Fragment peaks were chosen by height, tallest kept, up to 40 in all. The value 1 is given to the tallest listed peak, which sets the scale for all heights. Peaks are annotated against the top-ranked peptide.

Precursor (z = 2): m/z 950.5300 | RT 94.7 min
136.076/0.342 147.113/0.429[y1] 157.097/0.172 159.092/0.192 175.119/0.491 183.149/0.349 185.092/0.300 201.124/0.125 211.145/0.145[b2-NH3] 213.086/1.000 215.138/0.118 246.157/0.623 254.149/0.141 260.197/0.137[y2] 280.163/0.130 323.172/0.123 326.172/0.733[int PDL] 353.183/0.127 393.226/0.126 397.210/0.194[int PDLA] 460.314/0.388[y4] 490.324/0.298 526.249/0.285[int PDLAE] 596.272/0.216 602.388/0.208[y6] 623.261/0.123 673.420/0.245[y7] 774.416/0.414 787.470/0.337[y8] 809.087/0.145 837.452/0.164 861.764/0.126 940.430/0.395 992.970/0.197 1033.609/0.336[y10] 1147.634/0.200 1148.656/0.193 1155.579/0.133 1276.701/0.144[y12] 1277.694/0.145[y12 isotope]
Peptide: KVPDLAENFVNAAASLLK
Reliability: firm, 99%
PTMs: none | Elemental formula: C86H142N22O26 | Monoisotopic mass: 1899.0466 Da | Precursor mass error: -0.6 ppm | Explained intensity: 35% | Neutral mass: 1899.045 Da

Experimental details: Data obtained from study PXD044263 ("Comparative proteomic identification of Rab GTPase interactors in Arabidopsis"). This sample is of Arabidopsis thaliana origin. Proteolysis: trypsin. MS/MS acquired on Q Exactive.